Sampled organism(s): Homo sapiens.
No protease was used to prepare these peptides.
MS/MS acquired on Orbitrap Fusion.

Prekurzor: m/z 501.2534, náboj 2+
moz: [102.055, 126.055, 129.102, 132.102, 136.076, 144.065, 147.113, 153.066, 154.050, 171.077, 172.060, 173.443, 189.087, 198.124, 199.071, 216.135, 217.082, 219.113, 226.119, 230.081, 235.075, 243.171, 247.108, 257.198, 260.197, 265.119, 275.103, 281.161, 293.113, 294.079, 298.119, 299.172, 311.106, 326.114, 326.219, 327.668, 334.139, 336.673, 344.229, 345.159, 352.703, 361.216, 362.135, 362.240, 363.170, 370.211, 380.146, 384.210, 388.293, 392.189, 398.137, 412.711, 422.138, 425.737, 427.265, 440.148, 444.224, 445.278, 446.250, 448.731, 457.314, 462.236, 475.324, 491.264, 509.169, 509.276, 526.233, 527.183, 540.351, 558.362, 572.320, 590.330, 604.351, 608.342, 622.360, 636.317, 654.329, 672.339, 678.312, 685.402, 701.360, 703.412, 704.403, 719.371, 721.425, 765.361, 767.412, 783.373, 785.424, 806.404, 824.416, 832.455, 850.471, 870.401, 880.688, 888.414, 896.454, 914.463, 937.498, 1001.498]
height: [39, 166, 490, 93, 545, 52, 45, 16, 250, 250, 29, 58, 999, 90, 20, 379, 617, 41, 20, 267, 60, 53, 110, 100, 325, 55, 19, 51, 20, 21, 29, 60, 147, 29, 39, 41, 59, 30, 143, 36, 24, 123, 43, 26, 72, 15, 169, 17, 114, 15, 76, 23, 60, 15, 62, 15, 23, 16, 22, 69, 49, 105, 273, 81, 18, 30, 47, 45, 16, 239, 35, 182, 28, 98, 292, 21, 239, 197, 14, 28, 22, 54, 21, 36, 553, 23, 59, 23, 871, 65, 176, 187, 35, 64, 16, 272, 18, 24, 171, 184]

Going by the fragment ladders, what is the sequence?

The neutral mass calculated from the precursor m/z 501.2534 and charge 2+ is 1000.492 Da.

In the y series, reading runs from the C-terminus and begins at water plus a proton (19.018):
y1 132.102: +113.084 = L/I
y2 260.197: +128.095 = K
y3 388.293: +128.096 = K
y4 475.324: +87.031 = S
y5 622.360: +147.036 = M(+15.99)
y6 785.424: +163.064 = Y
y7 914.463: +129.039 = E
Between the last y ion and the whole peptide (MH+): 87.04 = S

b series, reading in from the N-terminus, initial value a proton (1.007):
b2 217.082: +216.075 = possibly C + L/I, or D + T, or E + S
b3 380.146: +163.064 = Y
b4 527.183: +147.037 = M(+15.99)
b? 870.401: +343.218 = an unassigned stretch
Final b -> MH+ less water: 113.09 = L/I

The match is SEYM[Oxidation]SKKI (calculated mass 1000.490 Da). The steps do not tell L from I, so the letters chosen there are not shown by the ladders.

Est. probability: 99%
Assigned peaks:
132.102	y1
260.197	y2
388.293	y3
475.324	y4
622.360	y5
785.424	y6
914.463	y7
217.082	b2
380.146	b3
527.183	b4
870.401	b7
243.171	y2-17
457.314	y4-18
558.362	y5-64
604.351	y5-18
721.425	y6-64
767.412	y6-18
384.210	y6-18^2
850.471	y7-64
896.454	y7-18
448.731	y7-18^2
199.071	b2-18
362.135	b3-18
509.169	b4-18
678.312	b6-64
806.404	b7-64
189.087	a2
1001.498	parent
198.124	int SK-18
216.135	int SK
235.075	int M[Oxidation]S
257.198	int KK
265.119	int EY-28
275.103	int EY-18
293.113	int EY
311.106	int YM[Oxidation]
326.219	int SKK-18
344.229	int SKK
345.159	int M[Oxidation]SK-18
363.170	int M[Oxidation]SK
398.137	int YM[Oxidation]S
422.138	int EYM[Oxidation]-18
440.148	int EYM[Oxidation]
491.264	int M[Oxidation]SKK
526.233	int YM[Oxidation]SK
102.055	imm(E)
136.076	imm(Y)